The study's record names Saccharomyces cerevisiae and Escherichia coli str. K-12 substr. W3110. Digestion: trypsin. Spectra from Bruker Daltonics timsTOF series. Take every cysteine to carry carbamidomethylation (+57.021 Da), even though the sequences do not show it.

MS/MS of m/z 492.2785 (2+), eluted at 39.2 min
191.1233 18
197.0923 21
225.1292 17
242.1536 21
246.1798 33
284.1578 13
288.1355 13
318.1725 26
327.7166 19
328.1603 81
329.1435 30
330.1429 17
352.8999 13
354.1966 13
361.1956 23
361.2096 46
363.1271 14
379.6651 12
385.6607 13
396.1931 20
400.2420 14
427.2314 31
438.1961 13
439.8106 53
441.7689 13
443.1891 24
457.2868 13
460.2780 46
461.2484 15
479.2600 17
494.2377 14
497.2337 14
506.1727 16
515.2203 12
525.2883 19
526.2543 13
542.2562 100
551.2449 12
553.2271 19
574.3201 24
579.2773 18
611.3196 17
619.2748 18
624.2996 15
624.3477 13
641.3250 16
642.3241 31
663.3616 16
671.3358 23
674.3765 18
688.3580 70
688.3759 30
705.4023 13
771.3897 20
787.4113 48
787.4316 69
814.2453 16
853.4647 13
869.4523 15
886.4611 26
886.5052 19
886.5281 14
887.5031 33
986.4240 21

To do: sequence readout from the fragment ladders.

The precursor, m/z 492.2785 with charge state 2+, has neutral mass 982.542 Da.

We read the y series from the C-terminus, starting from water plus a proton (19.018):
y2 246.1798: +227.1620 = possibly K + V
y3 361.2096: +115.0298 = D
y4 460.2780: +99.0684 = V
y5 574.3201: +114.0421 = N
y6 688.3580: +114.0379 = N
y7 787.4316: +99.0736 = V
y8 886.5052: +99.0736 = V
Last y -> MH+ (whole peptide): 97.04 = P

Result: PVVNNVD{227.1620}, incomplete where a mass is shown.

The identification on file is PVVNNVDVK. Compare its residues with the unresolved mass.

227.1620 = VK (calculated 227.163)
Peptide mass: 982.545 Da (calculated).

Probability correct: 0.99
Fragment annotation:
y2: 246.1798
internal VNN: 328.1603
internal NVD: 329.1435
y3: 361.2096
internal VVNN: 427.2314
internal NNVD: 443.1891
y4: 460.2780
y5: 574.3201
y6-NH3: 671.3358
y6: 688.3580
y7: 787.4316
y8: 886.5052